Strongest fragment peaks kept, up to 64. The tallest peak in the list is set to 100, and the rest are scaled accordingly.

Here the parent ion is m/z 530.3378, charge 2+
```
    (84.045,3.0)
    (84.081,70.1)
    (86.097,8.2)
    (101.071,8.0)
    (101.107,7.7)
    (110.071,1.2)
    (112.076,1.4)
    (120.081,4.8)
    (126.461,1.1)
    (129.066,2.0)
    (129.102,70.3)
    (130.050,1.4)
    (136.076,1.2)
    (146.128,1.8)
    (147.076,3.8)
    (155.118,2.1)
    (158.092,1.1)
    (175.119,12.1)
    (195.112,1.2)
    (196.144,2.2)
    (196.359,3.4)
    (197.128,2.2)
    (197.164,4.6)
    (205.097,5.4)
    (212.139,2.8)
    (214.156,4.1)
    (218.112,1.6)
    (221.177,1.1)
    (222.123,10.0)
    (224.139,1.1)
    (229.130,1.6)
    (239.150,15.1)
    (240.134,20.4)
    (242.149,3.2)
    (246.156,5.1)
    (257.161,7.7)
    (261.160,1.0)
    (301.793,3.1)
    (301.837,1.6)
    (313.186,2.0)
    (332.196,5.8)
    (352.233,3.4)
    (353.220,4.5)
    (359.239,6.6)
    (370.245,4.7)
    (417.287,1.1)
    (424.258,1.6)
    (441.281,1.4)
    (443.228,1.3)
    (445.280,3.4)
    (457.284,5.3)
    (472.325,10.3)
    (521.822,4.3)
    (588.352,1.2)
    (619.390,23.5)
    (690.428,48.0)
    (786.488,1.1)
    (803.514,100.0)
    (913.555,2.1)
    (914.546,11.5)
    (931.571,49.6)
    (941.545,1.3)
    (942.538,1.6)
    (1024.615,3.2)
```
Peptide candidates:
1. KQLAFLIAR: secure
Chemical formula: C50H86N14O11; Calculated monoisotopic mass: 1058.6600 Da; Error: +0.9 ppm; Share of listed intensity explained: 77%; Cleavages seen: 8 of 8; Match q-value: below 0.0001; Species: Sordaria macrospora; Neutral mass: 1058.661 Da
Peak assignments:
84.045	imm. Q-NH3
84.081	imm. K-NH3
86.097	imm. L/I
101.071	imm. Q
101.107	a1
120.081	imm. F
158.092	y1-NH3
175.119	y1
212.139	b4-H2O^2
214.156	internal QL-CO
229.130	y2-NH3
239.150	b2-H2O
240.134	b2-NH3
242.149	internal QL
246.156	y2
257.161	b2
261.160	internal FL
313.186	internal QLA
332.196	internal LAF
352.233	b3-H2O
353.220	b3-NH3
359.239	y3
370.245	b3
424.258	b4-NH3
441.281	b4
445.280	internal LAFL
472.325	y4
521.822	precursor-NH3^2
588.352	b5
619.390	y5
690.428	y6
786.488	y7-NH3
803.514	y7
914.546	y8-NH3
931.571	y8

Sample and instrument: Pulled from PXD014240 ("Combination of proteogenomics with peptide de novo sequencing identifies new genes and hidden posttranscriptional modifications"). The sample originates from Sordaria macrospora. Sample conditions: strain: R19027 (wild type); genotype: wild type; genome: PRJNA391581; material: mycelium; time: 7 days; medium: BMM liquid medium; method: trypsin digestion, pH 8. Peptides were produced with trypsin as the protease.